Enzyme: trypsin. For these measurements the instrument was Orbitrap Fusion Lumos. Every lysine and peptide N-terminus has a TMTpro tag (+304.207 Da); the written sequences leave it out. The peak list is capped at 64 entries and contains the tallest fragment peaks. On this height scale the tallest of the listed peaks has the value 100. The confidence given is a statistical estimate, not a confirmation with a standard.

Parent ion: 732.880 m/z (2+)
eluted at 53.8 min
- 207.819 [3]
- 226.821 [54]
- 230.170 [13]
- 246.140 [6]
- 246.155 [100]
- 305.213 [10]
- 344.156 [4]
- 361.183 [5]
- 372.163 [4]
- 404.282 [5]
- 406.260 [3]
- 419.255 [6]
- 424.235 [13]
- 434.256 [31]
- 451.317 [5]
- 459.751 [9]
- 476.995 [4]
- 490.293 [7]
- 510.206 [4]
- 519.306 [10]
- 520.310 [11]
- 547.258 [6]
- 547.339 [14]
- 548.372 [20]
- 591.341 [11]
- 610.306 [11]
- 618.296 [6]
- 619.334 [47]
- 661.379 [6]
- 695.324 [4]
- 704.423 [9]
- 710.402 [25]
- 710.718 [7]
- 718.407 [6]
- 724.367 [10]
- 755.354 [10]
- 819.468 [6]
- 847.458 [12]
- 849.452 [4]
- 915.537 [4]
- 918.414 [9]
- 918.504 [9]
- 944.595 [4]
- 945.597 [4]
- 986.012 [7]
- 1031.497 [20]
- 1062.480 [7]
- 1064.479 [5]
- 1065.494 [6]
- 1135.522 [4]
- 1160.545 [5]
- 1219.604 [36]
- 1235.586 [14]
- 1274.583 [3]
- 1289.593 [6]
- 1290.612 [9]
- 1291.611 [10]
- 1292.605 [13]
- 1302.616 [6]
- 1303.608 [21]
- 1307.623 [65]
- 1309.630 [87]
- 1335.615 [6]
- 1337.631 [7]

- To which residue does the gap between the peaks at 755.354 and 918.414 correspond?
  The distance between the peaks is 163.060, which fits the residue mass of tyrosine (Y), 163.063.

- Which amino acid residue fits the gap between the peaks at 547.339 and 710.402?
  Taking the difference yields 163.063, in agreement with tyrosine (Y), residue mass 163.063.

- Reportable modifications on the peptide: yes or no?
  No.

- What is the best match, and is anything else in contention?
  EIYHAWDAR (99%)

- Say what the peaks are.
  y2 (246.155), tag ion (305.213), y3-NH3 (344.156), y3 (361.183), int(YHA) (372.163), a1 (406.260), b4++ (424.235), b1 (434.256), b5++ (459.751), int(HAWD) (510.206), y4 (547.258), b2 (547.339), b7++ (610.306), y5 (618.296), b3 (710.402), prec-NH3++ (724.367), y6 (755.354), a4 (819.468), b4 (847.458), y7 (918.414), b5 (918.504), y8 (1031.497), b7 (1219.604)

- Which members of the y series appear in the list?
  y2, y3, y4, y5, y6, y7 and y8.